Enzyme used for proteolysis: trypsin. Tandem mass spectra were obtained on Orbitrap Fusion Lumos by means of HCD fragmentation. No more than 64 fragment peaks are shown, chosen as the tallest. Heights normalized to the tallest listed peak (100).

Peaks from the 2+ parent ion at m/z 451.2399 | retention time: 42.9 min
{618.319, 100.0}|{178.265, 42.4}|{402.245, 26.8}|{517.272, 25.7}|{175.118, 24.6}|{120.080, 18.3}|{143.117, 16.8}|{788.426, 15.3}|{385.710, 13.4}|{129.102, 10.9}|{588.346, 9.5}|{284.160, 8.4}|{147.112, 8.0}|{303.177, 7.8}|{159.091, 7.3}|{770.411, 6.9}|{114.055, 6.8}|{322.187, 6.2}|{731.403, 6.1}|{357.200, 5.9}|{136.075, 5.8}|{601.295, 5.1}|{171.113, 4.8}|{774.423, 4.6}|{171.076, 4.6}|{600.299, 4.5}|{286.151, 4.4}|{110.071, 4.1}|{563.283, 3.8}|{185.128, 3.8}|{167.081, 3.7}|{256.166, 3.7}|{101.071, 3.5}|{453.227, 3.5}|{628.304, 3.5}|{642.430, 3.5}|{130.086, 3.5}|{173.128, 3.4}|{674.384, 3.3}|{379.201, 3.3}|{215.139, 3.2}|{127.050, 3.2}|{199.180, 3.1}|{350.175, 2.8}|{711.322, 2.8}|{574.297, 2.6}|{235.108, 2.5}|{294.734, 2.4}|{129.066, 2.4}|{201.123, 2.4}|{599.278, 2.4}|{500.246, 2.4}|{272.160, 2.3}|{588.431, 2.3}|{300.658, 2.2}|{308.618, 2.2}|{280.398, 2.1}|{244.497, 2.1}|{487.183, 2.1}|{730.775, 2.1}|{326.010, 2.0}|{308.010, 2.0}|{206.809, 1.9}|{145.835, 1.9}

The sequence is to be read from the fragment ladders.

In neutral form, the 2+ precursor at m/z 451.2399 has a mass of 900.465 Da.

y series (read from the C-terminus; start 19.018, water plus a proton):
y1 175.118: +156.100 = R
y2 303.177: +128.059 = Q
y3 402.245: +99.068 = V
y4 517.272: +115.027 = D
y5 618.319: +101.047 = T
y6 731.403: +113.084 = L/I
y7 788.426: +57.023 = G
MH+ - last y ion: 113.05 = A with the terminal +42.01

Here is the b series, read from the N-terminus and starting from a proton (1.007):
b1 114.055: +113.048 = A with the terminal +42.01
b2 171.076: +57.021 = G
b3 284.160: +113.084 = L/I

The peptide comes out as [Acetyl]-AGLTDVQR, calculated mass 900.466 Da. Telling L from I takes more than these masses.

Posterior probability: 0.99
Fragment assignments:
mz,ion
101.071,imm. Q
114.055,b1
143.117,int(GL-28)
171.076,b2
171.113,int(GL)
175.118,y1
215.139,int(LT)
256.166,a3
272.160,int(GLT)
284.160,b3
286.151,y2-17
300.658,y5-18^2
303.177,y2
357.200,y6-18^2
385.710,y7-18^2
402.245,y3
500.246,y4-17
517.272,y4
601.295,y5-17
618.319,y5
731.403,y6
770.411,y7-18
788.426,y7